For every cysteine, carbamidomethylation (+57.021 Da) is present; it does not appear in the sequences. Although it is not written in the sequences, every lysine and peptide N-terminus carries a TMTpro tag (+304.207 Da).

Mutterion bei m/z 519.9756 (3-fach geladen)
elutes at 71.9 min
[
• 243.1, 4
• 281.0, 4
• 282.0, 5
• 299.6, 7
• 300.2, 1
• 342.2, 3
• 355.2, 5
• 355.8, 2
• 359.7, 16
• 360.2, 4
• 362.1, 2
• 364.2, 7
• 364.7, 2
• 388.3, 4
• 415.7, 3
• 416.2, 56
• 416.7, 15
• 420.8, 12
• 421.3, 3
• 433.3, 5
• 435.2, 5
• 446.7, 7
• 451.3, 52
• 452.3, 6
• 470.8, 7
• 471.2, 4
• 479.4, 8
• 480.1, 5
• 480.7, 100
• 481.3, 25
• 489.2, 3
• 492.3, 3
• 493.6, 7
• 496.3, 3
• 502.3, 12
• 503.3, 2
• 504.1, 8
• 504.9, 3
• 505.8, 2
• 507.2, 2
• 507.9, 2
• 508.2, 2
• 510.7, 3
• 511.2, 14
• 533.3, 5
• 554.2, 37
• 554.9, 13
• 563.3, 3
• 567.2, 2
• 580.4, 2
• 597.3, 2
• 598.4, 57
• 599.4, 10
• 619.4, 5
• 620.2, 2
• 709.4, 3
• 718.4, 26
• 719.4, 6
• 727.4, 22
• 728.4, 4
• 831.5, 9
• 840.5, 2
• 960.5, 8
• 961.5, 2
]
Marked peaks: 451.3 -> y1, 598.4 -> y2, 727.4 -> y3, 364.2 -> y3 2+, 840.5 -> y4, 420.8 -> y4 2+, 619.4 -> b3, 718.4 -> b4, 359.7 -> b4 2+, 831.5 -> b5, 416.2 -> b5 2+, 960.5 -> b6, 480.7 -> b6 2+, 554.2 -> b7 2+, 709.4 -> y3-H2O, 452.3 -> y1 isotope, 599.4 -> y2 isotope, 620.2 -> b3 isotope, 719.4 -> b4 isotope, 728.4 -> y3 isotope, 961.5 -> b6 isotope
Best candidate: GEQVLEFK
Estimated confidence: secure
Modified residues: only the fixed ones
Elemental formula: C59[13C]14H118N12[15N]4O20
Precursor error: -0.6 ppm
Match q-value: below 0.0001

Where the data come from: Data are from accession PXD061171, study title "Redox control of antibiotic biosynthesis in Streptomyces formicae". The sample derives from Streptomyces formicae. Experimental condition: material: whole-cell biomass; medium: SFM agar; time: 5 days growth. The enzyme used for digestion was trypsin. Fragmentation: CID; instrument: Orbitrap Eclipse. Fragment m/z values are accurate only to about 0.5.